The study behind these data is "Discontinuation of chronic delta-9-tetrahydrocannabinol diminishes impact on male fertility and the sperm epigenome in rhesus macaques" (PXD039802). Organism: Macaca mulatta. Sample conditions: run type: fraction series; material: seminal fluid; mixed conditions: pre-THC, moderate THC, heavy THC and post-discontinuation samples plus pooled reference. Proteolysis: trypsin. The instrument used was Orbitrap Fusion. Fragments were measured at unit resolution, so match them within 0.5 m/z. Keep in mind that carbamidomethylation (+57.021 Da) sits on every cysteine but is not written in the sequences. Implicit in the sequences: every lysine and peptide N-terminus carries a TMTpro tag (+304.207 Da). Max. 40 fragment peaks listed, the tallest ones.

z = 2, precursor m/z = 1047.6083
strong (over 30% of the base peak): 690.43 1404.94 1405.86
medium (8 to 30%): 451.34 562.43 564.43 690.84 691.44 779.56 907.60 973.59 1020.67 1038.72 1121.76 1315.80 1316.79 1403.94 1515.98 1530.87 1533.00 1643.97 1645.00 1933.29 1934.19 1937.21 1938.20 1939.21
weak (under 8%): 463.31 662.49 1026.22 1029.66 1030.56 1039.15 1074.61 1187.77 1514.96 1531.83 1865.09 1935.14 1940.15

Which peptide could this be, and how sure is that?
* GTVQPGETIQSQIK (confidence 99%)

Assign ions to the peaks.
1404.94 is y10, 690.43 is b4, 1405.86 is y10 13C, 1643.97 is b13, 562.43 is b3, 451.34 is y1, 1121.76 is y7, 907.60 is y5, 779.56 is y4, 1533.00 is y11, 1645.00 is b13 13C, 1315.80 is b10, 1515.98 is y11-17, 1020.67 is y6, 564.43 is y2, 1316.79 is b10 13C, 973.59 is b7, 1038.72 is parent-18^2+, 1530.87 is b12, 1187.77 is b9, 662.49 is a4, 1531.83 is b12 13C, 1074.61 is b8, 463.31 is b2, 1514.96 is y11-18

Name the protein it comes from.
Protein-glutamine gamma-glutamyltransferase 4 (TGM4, A0A5F8AHV0), residues 638 to 651; it is shared, with other genes numbering 1.